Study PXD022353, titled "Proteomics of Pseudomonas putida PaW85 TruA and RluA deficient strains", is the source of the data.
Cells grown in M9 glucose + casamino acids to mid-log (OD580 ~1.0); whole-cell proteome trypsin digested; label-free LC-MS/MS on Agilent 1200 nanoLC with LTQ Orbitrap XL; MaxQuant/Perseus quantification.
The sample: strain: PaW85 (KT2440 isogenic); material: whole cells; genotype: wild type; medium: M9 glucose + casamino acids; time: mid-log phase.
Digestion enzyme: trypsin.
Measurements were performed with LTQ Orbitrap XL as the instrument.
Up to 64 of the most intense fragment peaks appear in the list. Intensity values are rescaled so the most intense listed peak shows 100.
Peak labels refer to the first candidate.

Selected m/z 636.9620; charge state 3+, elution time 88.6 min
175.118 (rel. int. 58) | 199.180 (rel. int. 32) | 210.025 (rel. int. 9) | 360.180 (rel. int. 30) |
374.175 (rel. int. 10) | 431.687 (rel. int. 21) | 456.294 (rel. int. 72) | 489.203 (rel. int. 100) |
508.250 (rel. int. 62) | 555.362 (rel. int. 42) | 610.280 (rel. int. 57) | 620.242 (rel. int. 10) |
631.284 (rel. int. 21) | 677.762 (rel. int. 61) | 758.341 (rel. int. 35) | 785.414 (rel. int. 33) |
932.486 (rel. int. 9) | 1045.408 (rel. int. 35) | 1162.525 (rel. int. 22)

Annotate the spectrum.
y1 at 175.118, y4 at 456.294, y5 at 555.362, y7 at 785.414, y8 at 932.486, y10 at 1162.525, b5 at 610.280, b6^2 at 374.175, b7^2 at 431.687, b8^2 at 489.203, b10^2 at 620.242, b11^2 at 677.762, precursor-17^3 at 631.284

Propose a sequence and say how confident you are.
MRNHAHDDFDDVPALR
Match probability: 0.99

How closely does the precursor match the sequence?
The calculated m/z comes out at 636.9638, for an error of -2.9 ppm.

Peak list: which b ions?
b5, b6, b7, b8, b10 and b11.

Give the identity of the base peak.
m/z 489.203 corresponds to b8^2, i.e. the first 8 residues (MRNHAHDD), charge 2+.